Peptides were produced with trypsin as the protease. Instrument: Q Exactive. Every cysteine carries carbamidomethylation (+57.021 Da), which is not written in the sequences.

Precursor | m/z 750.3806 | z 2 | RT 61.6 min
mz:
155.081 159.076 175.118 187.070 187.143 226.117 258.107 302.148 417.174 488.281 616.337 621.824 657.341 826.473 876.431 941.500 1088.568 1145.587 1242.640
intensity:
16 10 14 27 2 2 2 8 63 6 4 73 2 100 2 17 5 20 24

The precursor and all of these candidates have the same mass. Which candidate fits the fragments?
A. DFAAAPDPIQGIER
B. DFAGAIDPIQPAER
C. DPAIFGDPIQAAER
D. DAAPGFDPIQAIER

D (DAAPGFDPIQAIER). Per candidate, the matched b and y ions number 1 for A, 1 for B, 1 for C and 12 for D.

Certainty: very strong, 99%
Assignments: 826.473 = y7 | 621.824 = y11++ | 417.174 = internal PGFD | 187.070 = b2 | 1242.640 = y11 | 1145.587 = y10 | 941.500 = y8 | 155.081 = internal PG | 175.118 = y1 | 159.076 = a2 | 302.148 = internal PGF | 488.281 = y4 | 1088.568 = y9 | 616.337 = y5 | 657.341 = y12++ | 226.117 = internal APG | 258.107 = b3